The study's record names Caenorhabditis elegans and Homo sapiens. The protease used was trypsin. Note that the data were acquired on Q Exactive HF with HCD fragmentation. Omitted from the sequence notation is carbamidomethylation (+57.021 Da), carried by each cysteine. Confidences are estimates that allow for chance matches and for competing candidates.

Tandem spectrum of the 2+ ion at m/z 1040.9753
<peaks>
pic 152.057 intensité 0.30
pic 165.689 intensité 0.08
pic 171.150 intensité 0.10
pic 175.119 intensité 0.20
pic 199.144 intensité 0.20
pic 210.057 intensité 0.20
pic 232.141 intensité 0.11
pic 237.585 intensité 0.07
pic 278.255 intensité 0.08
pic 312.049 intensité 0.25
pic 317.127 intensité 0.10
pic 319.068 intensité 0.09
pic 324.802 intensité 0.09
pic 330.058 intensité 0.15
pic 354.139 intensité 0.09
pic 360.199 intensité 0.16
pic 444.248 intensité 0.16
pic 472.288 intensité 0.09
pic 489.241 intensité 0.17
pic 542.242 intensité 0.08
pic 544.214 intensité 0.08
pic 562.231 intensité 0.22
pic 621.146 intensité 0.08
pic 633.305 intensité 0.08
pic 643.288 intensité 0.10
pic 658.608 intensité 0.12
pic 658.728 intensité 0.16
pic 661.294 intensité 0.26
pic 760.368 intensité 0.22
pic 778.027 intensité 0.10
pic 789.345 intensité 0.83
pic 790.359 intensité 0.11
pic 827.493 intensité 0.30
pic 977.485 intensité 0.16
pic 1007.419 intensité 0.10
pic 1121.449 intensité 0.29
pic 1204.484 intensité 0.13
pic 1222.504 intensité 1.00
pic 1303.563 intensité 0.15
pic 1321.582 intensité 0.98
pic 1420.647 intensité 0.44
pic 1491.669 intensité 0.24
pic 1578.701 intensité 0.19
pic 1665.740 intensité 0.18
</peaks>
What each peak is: y1 +R at 175.119; y2 +G at 232.141; y3 +Q at 360.199; y4 +E at 489.241; y7 +GNE at 789.345; y8 +W[Dioxidation] at 1007.419; y9 +N at 1121.449; y10 +T at 1222.504; y11 +V at 1321.582; y12 +V at 1420.647; y13 +A at 1491.669; y14 +S at 1578.701; y15 +S at 1665.740; b2 +VV at 199.144; b7 at 661.294; b8 +V at 760.368; y10-H2O at 1204.484; y11-H2O at 1303.563; b7-H2O at 643.288; a2 at 171.150; a7 at 633.305; VGC internal at 317.127
Interpretation: VVGCSSAVVTNW[Dioxidation]GNEEQGR
How sure: 90%
PTMs: dioxidation on W12 | Molecular formula: C84H133N27O33S | Monoisotopic mass: 2079.9280 Da | Matched intensity: 67% | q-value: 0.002 | Organism: Caenorhabditis elegans | Precursor neutral mass: 2079.936 Da